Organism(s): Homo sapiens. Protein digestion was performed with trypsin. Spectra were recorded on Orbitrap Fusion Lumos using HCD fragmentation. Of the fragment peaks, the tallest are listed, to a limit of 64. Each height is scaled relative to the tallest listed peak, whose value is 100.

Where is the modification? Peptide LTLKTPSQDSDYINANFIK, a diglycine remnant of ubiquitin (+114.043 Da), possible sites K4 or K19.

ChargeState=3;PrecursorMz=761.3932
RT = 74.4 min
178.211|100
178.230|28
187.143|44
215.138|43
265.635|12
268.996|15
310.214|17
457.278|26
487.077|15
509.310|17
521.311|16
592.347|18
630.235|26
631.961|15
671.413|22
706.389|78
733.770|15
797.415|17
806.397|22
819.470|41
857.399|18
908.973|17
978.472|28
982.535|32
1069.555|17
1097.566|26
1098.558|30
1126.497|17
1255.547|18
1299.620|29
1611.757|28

For y7 at 819.470, y8 at 982.535 and b9 at 1098.558, K4 gives a match and placement on K19 gives none. The answer is K4, corresponding to LTLK[+114.0429]TPSQDSDYINANFIK.

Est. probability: 0.99
Identified fragments:
187.143 → a2
215.138 → b2
310.214 → b3-H2O
457.278 → internal TLK[+114.0429]
521.311 → y4
592.347 → y5
630.235 → internal PSQDSD
671.413 → b5
706.389 → y6
806.397 → y14++
819.470 → y7
982.535 → y8
1097.566 → y9
1098.558 → b9
1299.620 → y11
1611.757 → y14